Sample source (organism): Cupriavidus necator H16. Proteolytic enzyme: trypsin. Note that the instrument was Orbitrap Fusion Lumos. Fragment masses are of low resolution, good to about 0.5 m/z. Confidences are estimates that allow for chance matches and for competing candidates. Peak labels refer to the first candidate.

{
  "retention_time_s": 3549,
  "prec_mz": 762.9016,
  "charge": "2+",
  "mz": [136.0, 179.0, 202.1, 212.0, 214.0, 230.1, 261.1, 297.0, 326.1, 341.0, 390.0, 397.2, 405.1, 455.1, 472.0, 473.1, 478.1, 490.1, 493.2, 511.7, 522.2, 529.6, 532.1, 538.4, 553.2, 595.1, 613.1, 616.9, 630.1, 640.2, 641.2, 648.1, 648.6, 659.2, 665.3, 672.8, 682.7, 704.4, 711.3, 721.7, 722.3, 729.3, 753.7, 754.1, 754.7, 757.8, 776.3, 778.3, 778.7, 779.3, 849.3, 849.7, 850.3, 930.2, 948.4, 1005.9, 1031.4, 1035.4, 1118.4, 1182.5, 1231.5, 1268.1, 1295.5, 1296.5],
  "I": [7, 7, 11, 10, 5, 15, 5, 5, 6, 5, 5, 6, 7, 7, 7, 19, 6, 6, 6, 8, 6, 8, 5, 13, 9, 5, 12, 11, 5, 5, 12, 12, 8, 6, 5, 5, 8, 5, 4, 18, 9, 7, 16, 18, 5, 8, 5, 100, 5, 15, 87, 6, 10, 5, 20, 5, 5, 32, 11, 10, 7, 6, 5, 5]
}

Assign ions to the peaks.
202.1 (a2) | 212.0 (b2-H2O) | 230.1 (b2) | 326.1 (b3-NH3) | 472.0 (b4-H2O) | 473.1 (b4-NH3) | 490.1 (b4) | 553.2 (y4) | 648.6 (y12^2+) | 659.2 (b6-NH3) | 729.3 (b7-H2O) | 754.1 (p-H2O^2+) | 778.3 (y7) | 849.3 (y8) | 948.4 (y9) | 1035.4 (y10) | 1182.5 (y11) | 1295.5 (y12) | 1296.5 (y12 iso1)

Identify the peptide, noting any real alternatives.
QTLM(ox)SVAPGALHQR
Assignment confidence: 99%

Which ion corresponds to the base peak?
The ion y7 accounts for m/z 778.3: the last 7 residues (PGALHQR), charge 1+.

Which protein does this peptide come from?
Fructose-1,6-bisphosphatase class 1 2 (fbp2, P19911), residues 310 to 323; it is shared, with other genes numbering 1.